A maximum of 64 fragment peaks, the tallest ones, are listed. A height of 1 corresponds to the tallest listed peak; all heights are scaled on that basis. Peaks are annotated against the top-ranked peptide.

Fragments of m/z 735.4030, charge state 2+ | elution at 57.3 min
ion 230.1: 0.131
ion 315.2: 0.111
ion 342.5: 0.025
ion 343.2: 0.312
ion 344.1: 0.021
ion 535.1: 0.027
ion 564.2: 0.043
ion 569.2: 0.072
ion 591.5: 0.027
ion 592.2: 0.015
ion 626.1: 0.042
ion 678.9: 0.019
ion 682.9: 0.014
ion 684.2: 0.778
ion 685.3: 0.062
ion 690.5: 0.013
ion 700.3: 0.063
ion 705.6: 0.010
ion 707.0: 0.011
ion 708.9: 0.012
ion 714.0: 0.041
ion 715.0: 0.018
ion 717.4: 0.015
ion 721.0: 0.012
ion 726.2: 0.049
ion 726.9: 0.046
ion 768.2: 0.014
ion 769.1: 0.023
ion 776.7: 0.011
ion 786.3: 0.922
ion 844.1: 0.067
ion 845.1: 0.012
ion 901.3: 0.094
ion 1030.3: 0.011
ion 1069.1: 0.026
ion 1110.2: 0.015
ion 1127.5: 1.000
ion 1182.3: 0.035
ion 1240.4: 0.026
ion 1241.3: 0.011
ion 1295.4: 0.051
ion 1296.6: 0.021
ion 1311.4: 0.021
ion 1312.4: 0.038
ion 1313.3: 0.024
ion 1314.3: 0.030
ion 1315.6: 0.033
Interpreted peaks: y5 at 626.1, y6 +C(cam) at 786.3, y7 +D at 901.3, y9 +PE at 1127.5, y9^2 at 564.2, b1 +(tmt)-L at 343.2, b3 +PE at 569.2, b4 +D at 684.2, b5 +C(cam) at 844.1, b7 +PQ at 1069.1, b8 +L at 1182.3, b9 +L at 1295.4, y6-NH3 at 769.1, a1 at 315.2, precursor-H2O^2 at 726.2, b4 13C at 685.3, b5 13C at 845.1, b9 13C at 1296.6
Suggested sequence: (tmt)-LPEDC(cam)PQLLR (near certain, 99%)
Mods: a TMT 6/10/11-plex tag on the N-terminus and carbamidomethylation on C5
Molecular formula: C61[13C]4H109N16[15N]O19S
Monoisotopic mass: 1468.7911 Da
Explained intensity: 83%
Backbone bonds with an ion: 7 of 9
Species: Mus musculus
Order not shown by the fragments: P2-E3, P6-Q7

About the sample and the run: Sample species: Mus musculus. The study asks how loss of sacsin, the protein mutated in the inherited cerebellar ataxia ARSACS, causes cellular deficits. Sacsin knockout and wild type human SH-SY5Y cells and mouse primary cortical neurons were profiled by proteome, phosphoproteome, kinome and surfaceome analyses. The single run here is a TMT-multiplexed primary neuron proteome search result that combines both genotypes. Digested with trypsin. Which fragmentation method? CID. MS2 resolution: low (0.5 m/z tolerance).